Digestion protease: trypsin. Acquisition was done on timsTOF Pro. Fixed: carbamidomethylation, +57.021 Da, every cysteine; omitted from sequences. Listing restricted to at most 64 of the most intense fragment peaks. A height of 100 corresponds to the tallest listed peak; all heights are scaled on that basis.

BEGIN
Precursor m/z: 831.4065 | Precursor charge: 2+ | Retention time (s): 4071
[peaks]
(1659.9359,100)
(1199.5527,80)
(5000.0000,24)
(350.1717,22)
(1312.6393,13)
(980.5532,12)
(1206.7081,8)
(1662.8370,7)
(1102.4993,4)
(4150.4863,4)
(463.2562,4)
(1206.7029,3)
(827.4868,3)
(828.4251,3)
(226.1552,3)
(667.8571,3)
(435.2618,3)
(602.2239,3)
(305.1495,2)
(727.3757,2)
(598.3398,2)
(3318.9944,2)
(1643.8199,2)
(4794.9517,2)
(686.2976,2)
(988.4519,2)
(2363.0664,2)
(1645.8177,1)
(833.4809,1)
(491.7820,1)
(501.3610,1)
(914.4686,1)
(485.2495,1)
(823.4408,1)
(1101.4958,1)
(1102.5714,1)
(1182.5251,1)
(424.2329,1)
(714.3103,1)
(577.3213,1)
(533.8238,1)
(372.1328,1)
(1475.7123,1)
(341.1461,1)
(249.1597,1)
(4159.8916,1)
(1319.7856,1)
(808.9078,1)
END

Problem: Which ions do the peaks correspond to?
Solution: y3 at 485.2495 | y4 at 598.3398 | y5 at 727.3757 | y6 at 828.4251 | y7 at 988.4519 | y8 at 1102.4993 | y9 at 1199.5527 | b4 at 463.2562 | y9-NH3 at 1182.5251 | a4 at 435.2618 | int. PNC at 372.1328 | int. PNCTE at 602.2239

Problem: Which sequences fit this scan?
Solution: SIYVPNCTELFYR (confidence 99%)

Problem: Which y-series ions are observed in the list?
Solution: y3, y4, y5, y6, y7, y8 and y9.

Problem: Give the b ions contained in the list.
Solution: b4.

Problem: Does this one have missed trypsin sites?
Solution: Zero.

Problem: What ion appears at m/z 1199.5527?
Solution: m/z 1199.5527 is labelled y9, which refers to the last 9 residues (PNCTELFYR), charge 1+.